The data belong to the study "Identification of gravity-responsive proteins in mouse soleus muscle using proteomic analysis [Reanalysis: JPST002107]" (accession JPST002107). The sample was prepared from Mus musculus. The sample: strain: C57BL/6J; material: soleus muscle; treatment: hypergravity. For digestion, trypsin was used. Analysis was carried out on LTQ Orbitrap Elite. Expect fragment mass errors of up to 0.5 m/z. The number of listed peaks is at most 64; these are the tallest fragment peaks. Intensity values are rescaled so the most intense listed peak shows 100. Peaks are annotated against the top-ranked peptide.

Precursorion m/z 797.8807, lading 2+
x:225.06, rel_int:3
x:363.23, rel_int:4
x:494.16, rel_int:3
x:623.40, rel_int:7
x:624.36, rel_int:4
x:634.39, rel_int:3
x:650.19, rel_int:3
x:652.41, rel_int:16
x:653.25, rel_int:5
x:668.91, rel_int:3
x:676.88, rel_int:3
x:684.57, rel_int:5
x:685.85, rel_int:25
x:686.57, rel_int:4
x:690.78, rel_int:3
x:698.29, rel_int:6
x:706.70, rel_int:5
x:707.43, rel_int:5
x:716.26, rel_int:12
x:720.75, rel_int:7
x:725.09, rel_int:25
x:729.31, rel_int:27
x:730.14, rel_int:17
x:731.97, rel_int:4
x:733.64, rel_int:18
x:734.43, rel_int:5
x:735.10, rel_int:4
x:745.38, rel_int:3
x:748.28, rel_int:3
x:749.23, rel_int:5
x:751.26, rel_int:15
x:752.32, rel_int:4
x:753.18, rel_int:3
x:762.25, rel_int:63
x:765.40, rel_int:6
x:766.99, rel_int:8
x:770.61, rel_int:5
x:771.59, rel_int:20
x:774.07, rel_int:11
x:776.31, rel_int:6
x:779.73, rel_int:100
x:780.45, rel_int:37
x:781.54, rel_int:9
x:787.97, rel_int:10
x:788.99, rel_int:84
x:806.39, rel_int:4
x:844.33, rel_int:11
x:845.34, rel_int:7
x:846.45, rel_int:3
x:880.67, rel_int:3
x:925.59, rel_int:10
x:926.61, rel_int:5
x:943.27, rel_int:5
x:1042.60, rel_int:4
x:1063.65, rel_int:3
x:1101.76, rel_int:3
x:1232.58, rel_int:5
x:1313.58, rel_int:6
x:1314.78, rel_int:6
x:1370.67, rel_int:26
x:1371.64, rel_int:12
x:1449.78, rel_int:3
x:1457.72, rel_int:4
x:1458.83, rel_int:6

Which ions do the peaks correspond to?
363.23: y3 +SEK, 494.16: y4 +M, 652.41: y6 +GT, 751.26: y7 +V, 1042.60: y9 +YK, 1313.58: y12 +PSS, 1370.67: y13 +G, 685.85: y13^2+, 1457.72: y14 +S, 729.31: y14^2+, 225.06: b2 +HS, 716.26: b7, 844.33: b8 +K, 1232.58: b12, 725.09: b14^2+ +SE, 698.29: b7-H2O, 788.99: precursor-H2O^2+, 653.25: y6 M+1, 752.32: y7 M+1, 845.34: b8 M+1, 1371.64: y13 M+1

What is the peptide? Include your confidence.
HSGPSSYKVGTMSEK [very high, 99%]

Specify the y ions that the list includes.
y3, y4, y6, y7, y9, y12, y13 and y14.

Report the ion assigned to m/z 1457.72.
The ion at m/z 1457.72 is y14, corresponding to the last 14 residues (SGPSSYKVGTMSEK), charge 1+.

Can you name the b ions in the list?
b2, b7, b8, b12 and b14.